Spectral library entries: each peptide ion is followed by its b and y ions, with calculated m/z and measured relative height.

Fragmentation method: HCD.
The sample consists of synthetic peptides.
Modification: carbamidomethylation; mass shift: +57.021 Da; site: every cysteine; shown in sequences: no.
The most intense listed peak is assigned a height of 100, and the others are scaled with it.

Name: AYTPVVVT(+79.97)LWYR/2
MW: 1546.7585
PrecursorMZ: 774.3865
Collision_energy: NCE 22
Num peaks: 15
175.119 3 y1
235.108 17 b2
336.155 23 b3
338.182 8 y2
524.262 7 y3
532.277 3 b5
606.812 100 y9^2
631.345 6 b6
657.336 38 y10^2
730.413 4 b7
818.360 7 y5
917.428 9 y6
1016.497 10 y7
1212.618 38 y9
1313.665 7 y10

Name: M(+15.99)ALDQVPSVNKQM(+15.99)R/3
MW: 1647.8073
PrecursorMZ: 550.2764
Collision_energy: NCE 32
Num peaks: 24
175.119 4 y1
219.080 36 b2
289.658 1 y4^2
322.154 3 y2
332.164 22 b3
346.679 4 y5^2
396.213 4 y6^2
439.729 5 y7^2
447.191 5 b4
450.213 8 y3
488.256 100 y8^2
537.790 19 y9^2
575.249 7 b5
578.308 5 y4
601.819 9 y10^2
659.333 34 y11^2
674.318 4 b6
692.351 16 y5
715.875 23 y12^2
751.393 8 y13^2
791.419 5 y6
878.451 8 y7
975.504 67 y8
1074.572 2 y9

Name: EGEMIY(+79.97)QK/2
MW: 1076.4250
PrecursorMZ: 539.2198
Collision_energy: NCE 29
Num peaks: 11
147.113 7 y1
187.071 7 b2
275.171 10 y2
316.114 10 b3
316.146 2 y4^2
381.666 12 y5^2
518.201 100 y3
631.285 62 y4
762.326 38 y5
891.368 5 y6
948.390 6 y7

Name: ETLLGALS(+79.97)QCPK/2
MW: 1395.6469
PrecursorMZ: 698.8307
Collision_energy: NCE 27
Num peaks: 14
147.113 4 y1
231.098 5 b2
244.166 5 y2
344.182 13 b3
404.196 5 y3
457.266 4 b4
527.244 5 y9^2
583.786 5 y10^2
585.324 2 b6
634.309 2 y11^2
698.408 100 b7
883.374 6 y7
940.396 38 y8
1053.480 8 y9